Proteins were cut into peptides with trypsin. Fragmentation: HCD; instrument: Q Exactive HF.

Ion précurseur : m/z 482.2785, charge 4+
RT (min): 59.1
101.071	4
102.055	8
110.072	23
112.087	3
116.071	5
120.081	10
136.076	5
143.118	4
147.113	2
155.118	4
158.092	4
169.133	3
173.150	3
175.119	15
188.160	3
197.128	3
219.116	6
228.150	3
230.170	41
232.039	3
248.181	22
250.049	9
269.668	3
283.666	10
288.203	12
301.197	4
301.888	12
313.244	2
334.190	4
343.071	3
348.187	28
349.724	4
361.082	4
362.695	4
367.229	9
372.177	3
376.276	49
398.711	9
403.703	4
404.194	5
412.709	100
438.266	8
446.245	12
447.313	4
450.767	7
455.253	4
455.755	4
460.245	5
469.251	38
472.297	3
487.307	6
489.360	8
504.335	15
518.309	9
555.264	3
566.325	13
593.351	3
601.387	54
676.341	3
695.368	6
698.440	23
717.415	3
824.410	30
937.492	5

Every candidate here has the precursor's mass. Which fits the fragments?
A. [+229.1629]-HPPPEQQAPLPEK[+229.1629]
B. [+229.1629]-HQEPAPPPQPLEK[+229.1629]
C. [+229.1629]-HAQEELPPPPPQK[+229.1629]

The answer is C, [+229.1629]-HAQEELPPPPPQK[+229.1629].

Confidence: 99%
Fragment assignments:
- imm Q, 101.071
- imm E, 102.055
- imm H, 110.072
- cleaved tag, 230.170
- b3++, 283.666
- y3++, 301.197
- b4++, 348.187
- y4++, 349.724
- b1, 367.229
- int. EEL, 372.177
- y1, 376.276
- b5-H2O++, 403.703
- b5-NH3++, 404.194
- b5++, 412.709
- b2, 438.266
- b6-H2O++, 460.245
- b6++, 469.251
- y2-NH3, 487.307
- y2, 504.335
- b3, 566.325
- y3, 601.387
- b4, 695.368
- y4, 698.440
- b5, 824.410
- b6, 937.492